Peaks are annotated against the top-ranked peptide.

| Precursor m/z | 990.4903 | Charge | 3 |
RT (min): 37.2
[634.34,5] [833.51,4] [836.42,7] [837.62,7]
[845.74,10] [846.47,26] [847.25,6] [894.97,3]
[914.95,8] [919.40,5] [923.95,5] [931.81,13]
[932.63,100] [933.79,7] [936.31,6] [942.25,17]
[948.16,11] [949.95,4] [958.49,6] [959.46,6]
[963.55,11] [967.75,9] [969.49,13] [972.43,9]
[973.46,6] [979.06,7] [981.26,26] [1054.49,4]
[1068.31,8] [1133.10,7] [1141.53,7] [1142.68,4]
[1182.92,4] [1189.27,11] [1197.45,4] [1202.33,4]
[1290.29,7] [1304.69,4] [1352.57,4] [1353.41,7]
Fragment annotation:
  963.55 b9
  948.16 y28³⁺
  1189.27 y24²⁺
  1068.31 y22²⁺
  914.95 b17²⁺
  1141.53 y12
  836.42 y9
  958.49 b18²⁺
  634.34 y7
  833.51 b16²⁺
  1304.69 y13
  1054.49 y11
  1142.68 y12 M+1
  1352.57 y27²⁺
Top candidate: KHTLIIEGATKADSAEYSAM[Oxidation]TTGGQSSAK, probability 90%
Theoretical neutral mass: 2968.4448 Da | Share of listed intensity explained: 22% | Bond coverage: 10 of 28 | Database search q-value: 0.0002 | Protein's organism: Mus musculus | Order not fixed by the main ion series: T3-I5, I6-E7, G8-A9, T10-E16, A19-M20, G23-K29

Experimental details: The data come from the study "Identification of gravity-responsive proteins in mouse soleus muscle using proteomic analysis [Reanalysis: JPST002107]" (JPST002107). The sample analysed here came from Mus musculus. Protein digestion was performed with trypsin. The instrument in this experiment was LTQ Orbitrap Elite; ions were fragmented by CID. Fragment tolerance: 0.5 m/z.